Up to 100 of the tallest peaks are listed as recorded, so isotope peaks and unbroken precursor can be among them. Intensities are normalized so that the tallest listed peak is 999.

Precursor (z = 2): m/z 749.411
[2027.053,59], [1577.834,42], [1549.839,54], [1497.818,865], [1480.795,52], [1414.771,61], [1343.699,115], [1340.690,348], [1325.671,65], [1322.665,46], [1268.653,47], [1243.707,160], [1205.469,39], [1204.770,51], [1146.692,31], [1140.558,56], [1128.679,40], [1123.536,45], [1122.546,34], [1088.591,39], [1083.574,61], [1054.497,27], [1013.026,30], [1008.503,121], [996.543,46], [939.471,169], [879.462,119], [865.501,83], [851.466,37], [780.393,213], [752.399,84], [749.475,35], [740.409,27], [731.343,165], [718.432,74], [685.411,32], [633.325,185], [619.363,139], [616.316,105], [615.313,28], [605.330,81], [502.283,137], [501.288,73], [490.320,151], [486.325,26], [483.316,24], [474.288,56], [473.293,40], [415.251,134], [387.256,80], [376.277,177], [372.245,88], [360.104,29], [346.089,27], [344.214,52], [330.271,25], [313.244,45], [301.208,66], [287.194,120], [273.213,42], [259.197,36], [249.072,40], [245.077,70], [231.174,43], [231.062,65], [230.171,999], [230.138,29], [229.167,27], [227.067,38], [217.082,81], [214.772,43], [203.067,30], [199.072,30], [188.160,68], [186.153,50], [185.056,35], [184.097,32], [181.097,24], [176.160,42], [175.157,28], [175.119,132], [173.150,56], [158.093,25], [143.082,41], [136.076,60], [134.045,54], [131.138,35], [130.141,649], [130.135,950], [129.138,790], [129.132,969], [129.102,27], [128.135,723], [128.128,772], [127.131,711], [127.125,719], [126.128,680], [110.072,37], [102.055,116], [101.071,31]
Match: (tmt)-GQSMFVENK(tmt)
Certainty: near certain
Theoretical neutral mass: 1496.8063 Da | Matched intensity: 76% | Cleavages seen: 8 of 8 | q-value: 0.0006 | Taxon: Homo sapiens | Order not shown by the fragments: none
Interpreted peaks:
- immonium Q, 101.071
- immonium E, 102.055
- reporter, 126.128
- reporter, 127.125
- reporter, 127.131
- reporter, 128.128
- reporter, 128.135
- reporter, 129.132
- reporter, 129.138
- reporter, 130.135
- reporter, 130.141
- reporter, 131.138
- tag ion, 230.171
- tag ion 13C, 231.174
- a_1, 259.197
- b_1, 287.194
- y_1, 376.277
- a_2, 387.256
- b_2, 415.251
- y_2-NH3, 473.293
- a_3, 474.288
- y_2, 490.320
- b_3, 502.283
- a_4, 605.330
- b_4-H2O, 615.313
- y_3, 619.363
- b_4, 633.325
- y_4, 718.432
- p-H2O^2, 740.409
- a_5, 752.399
- b_5, 780.393
- a_6, 851.466
- y_5, 865.501
- b_6, 879.462
- y_6, 996.543
- b_7, 1008.503
- y_7, 1083.574
- b_8, 1122.546
- p, 1497.818

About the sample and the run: organism=Homo sapiens. The sample: strain: iPSC line with NKX2-1 GFP and SFTPC tdTomato reporters; material: iPSC-derived alveolar epithelial type 2 cells; genotype: doxycycline-inducible KRAS G12D in AAVS1; extract: whole proteome; tmt mix: doxycycline vs vehicle. Digested with trypsin. Source instrument: Q Exactive HF-X. Multiply charged fragments may be listed at their singly charged m/z, since the data were charge-deconvoluted.